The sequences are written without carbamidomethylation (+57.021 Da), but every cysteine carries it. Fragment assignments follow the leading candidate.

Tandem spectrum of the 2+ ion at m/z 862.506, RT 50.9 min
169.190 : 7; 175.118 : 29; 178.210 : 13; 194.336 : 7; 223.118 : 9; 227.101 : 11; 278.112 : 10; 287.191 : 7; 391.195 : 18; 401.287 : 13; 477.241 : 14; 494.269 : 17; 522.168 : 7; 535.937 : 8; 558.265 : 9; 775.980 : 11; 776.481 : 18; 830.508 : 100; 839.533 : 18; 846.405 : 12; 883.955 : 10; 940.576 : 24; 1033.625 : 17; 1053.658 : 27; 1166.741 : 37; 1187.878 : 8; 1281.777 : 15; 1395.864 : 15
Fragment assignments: y1+ +R 175.118, y3+ +LL 401.287, y7+ 839.533, y8+ +T 940.576, y9+ +I 1053.658, y10+ +I 1166.741, y11+ +D 1281.777, y13++ +RI 775.980, b4+ 558.265, y13++ M+1 776.481
Best hit: (ac)-MRIDIITVLPELLR - 99%
Monoisotopic mass: 1723.0066 Da; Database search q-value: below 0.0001; Source protein: tRNA (guanine-N(1)-)-methyltransferase (trmD, A5FHV7); Residues: 1-14; Taxon: Flavobacterium johnsoniae; Precursor neutral mass: 1722.997 Da

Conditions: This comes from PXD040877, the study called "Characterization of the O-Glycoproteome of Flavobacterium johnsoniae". Sample: Flavobacterium johnsoniae UW101. The sample: strain: UW101; material: soluble fraction; extract: SDS-PAGE gel bands, trypsin digest. Proteolysis was carried out with trypsin. Mass spectrometer used: Orbitrap Fusion Lumos.